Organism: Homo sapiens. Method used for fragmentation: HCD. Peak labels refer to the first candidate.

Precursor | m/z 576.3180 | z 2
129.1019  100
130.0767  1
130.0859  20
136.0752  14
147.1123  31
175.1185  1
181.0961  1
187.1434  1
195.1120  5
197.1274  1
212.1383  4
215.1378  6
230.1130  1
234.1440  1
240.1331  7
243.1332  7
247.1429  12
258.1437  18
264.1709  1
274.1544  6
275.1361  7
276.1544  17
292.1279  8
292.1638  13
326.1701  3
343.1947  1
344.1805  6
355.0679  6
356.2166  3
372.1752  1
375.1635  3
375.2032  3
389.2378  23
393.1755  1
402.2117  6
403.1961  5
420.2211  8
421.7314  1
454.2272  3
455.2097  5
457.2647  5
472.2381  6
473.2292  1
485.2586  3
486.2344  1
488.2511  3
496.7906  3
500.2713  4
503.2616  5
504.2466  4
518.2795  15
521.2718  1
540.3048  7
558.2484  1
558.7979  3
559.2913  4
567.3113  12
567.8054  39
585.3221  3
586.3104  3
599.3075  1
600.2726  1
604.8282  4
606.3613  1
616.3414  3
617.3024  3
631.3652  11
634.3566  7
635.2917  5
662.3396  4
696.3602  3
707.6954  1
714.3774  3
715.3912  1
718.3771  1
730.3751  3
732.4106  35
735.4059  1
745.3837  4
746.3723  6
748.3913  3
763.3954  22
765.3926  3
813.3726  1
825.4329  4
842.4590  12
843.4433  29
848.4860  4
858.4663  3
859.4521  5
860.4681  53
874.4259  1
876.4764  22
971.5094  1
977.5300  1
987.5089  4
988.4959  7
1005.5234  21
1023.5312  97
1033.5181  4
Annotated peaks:
| m/z | ion |
|---|---|
| 129.1019 | y(1)-H2O |
| 130.0859 | y(1)-NH3 |
| 136.0752 | Imm-Y |
| 147.1123 | y(1) |
| 187.1434 | internal TL-CO |
| 197.1274 | internal TL-H2O |
| 215.1378 | internal TL |
| 230.1130 | internal QT |
| 243.1332 | internal LE |
| 258.1437 | y(2)-H2O |
| 264.1709 | a(2) |
| 274.1544 | b(2)-H2O |
| 275.1361 | b(2)-NH3 |
| 276.1544 | y(2) |
| 292.1279 | internal YQ |
| 292.1638 | b(2) |
| 326.1701 | internal TLE-H2O |
| 343.1947 | internal QTL |
| 344.1805 | internal TLE |
| 356.2166 | internal LEL |
| 372.1752 | internal ELE |
| 375.1635 | internal YQT-H2O |
| 389.2378 | y(3) |
| 393.1755 | internal YQT |
| 402.2117 | b(3)-H2O |
| 403.1961 | b(3)-NH3 |
| 420.2211 | b(3) |
| 421.7314 | y(7)-H2O^2 |
| 457.2647 | internal TLEL |
| 472.2381 | internal QTLE |
| 485.2586 | internal LELE |
| 500.2713 | y(4)-H2O |
| 503.2616 | b(8)^2 |
| 504.2466 | b(4)-NH3 |
| 518.2795 | y(4) |
| 521.2718 | b(4) |
| 567.3113 | precursor-H2O^2 |
| 567.8054 | precursor-NH3^2 |
| 606.3613 | a(5) |
| 616.3414 | b(5)-H2O |
| 631.3652 | y(5) |
| 634.3566 | b(5) |
| 715.3912 | y(6)-NH3 |
| 732.4106 | y(6) |
| 745.3837 | b(6)-H2O |
| 746.3723 | b(6)-NH3 |
| 763.3954 | b(6) |
| 842.4590 | y(7)-H2O |
| 843.4433 | y(7)-NH3 |
| 848.4860 | a(7) |
| 858.4663 | b(7)-H2O |
| 859.4521 | b(7)-NH3 |
| 860.4681 | y(7) |
| 876.4764 | b(7) |
| 977.5300 | a(8) |
| 987.5089 | b(8)-H2O |
| 988.4959 | b(8)-NH3 |
| 1005.5234 | b(8) |
| 1023.5312 | y(8) |
Proposed sequence: KYQTLELEK
Assignment confidence: secure
Close rivals: none close
Chemical formula: C52H86N12O17
Theoretical neutral mass: 1150.6234 Da
Intensity explained: 86%